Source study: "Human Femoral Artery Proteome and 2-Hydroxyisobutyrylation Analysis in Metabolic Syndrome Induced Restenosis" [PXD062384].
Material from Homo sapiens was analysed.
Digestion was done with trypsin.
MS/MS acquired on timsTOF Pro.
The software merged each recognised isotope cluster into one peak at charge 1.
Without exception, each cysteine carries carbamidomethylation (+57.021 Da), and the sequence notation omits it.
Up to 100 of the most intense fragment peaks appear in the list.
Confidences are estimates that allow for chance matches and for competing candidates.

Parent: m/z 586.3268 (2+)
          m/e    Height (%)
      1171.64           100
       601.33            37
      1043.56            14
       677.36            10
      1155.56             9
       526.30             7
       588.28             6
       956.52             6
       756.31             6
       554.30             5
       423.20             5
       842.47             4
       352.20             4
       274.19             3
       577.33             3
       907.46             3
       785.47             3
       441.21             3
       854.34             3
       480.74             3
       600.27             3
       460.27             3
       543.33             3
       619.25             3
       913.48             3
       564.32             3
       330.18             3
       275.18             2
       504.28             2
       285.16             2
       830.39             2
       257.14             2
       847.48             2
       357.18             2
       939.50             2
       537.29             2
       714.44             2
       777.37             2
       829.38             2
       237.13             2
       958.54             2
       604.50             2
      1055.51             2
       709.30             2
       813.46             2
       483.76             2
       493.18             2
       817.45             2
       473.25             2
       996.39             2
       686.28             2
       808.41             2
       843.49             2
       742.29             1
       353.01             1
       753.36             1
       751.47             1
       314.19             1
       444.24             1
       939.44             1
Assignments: p (1171.64), y5 (601.33), y9 (1043.56), y8 (956.52), b5-NH3 (554.30), y7 (842.47), y2 (274.19), p-H2O^2 (577.33), b4-NH3 (441.21), b3 (330.18), y4 (504.28), y8-NH3 (939.50)
Putative peptide: KSNQIPTEVR (99%)
Modified residues: none
Chemical formula: C49H86N16O17
Theoretical neutral mass: 1170.6357 Da
Error: +2.9 ppm
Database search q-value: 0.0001
Source protein: FUN14 domain-containing protein 2 (FUNDC2, Q9BWH2)
Protein positions: 150-159
Taxon: Homo sapiens
Precursor neutral mass: 1170.639 Da